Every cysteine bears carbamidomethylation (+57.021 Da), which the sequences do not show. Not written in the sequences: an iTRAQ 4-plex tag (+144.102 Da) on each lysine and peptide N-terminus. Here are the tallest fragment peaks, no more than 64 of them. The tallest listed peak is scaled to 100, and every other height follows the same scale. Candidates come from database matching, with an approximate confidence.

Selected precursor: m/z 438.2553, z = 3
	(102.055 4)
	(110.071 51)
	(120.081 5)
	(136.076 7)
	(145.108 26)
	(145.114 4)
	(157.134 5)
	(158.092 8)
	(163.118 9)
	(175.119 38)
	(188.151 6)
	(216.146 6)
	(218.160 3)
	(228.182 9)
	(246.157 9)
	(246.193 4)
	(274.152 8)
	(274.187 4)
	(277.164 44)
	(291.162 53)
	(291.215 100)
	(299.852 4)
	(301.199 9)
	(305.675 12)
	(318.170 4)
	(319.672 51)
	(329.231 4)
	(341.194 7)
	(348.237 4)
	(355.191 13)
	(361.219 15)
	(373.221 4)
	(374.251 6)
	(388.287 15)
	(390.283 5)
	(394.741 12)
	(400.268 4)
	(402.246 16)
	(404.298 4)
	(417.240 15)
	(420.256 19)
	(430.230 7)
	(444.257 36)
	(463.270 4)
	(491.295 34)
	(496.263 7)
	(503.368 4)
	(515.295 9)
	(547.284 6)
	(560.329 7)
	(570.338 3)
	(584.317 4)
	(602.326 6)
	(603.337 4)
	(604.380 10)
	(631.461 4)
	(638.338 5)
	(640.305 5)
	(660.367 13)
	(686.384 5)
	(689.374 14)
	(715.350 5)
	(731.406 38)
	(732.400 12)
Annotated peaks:
  291.215 y1 +K
  420.256 y2 +E
  491.295 y3 +A
  604.380 y4 +L
  274.152 b1 +E
  444.257 b3 +LG
  291.162 b4^2+ +H
  638.338 b5 +G
  319.672 b5^2+
  355.191 b6^2+ +A
  274.187 y1-NH3
  402.246 y2-H2O
  246.157 a1
  102.055 imm(E)
  110.071 imm(H)
  145.108 whole tag
Putative peptide: ELGHGALAEK
P(correct): 0.99
Elemental formula: C52[13C]6H97N15[15N]2O17 | Theoretical neutral mass: 1311.7390 Da | Precursor mass error: +3.8 ppm | Matched intensity: 51% | Protein match: Polyribonucleotide nucleotidyltransferase 1, mitochondrial (Pnpt1, Q8K1R3) | Residues: 447-456 | Neutral mass: 1311.744 Da

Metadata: The sample derives from Mus musculus. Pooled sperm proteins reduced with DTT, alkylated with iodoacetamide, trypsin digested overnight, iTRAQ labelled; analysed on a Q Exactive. Conditions of this sample: material: sperm; itraq mix: Cmtm4 knockout and wild type. Digestion: trypsin. The instrument in this experiment was Q Exactive.